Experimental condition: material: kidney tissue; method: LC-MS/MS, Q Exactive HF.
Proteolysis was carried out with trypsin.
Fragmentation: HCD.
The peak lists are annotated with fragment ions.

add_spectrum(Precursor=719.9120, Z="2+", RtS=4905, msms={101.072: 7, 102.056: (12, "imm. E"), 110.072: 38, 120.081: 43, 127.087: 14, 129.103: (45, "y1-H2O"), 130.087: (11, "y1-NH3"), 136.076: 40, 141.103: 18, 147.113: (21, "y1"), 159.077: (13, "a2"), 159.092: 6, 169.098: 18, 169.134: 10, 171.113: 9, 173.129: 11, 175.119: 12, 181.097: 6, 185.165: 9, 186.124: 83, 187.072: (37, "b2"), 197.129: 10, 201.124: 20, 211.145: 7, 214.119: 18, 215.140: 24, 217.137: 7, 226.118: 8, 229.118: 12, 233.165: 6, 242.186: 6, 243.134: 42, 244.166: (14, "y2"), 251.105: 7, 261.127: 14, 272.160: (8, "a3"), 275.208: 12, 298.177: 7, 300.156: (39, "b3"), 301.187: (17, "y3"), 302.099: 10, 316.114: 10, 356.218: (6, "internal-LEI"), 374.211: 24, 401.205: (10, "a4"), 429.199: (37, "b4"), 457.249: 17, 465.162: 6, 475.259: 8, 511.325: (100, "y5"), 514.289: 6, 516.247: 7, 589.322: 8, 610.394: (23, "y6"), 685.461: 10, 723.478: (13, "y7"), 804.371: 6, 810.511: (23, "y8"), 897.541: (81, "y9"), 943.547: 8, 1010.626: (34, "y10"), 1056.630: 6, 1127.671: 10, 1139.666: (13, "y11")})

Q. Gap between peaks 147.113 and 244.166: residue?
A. A residue mass of 97.053, that of proline (P), matches the observed gap of 97.053.

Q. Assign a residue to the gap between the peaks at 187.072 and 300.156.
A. The peaks are 113.084 apart, matching leucine or isoleucine (L/I) with residue mass 113.084.

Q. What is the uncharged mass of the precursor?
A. M = (m/z − 1.00728) × 2 = 1437.809 Da.

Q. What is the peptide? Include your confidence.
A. GQ[+0.9840]LEISSLVPLGPK, confident

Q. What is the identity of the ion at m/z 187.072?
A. At m/z 187.072: b2, corresponding to the first 2 residues (GQ), charge 1+.

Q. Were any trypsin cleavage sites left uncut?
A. Count: 0.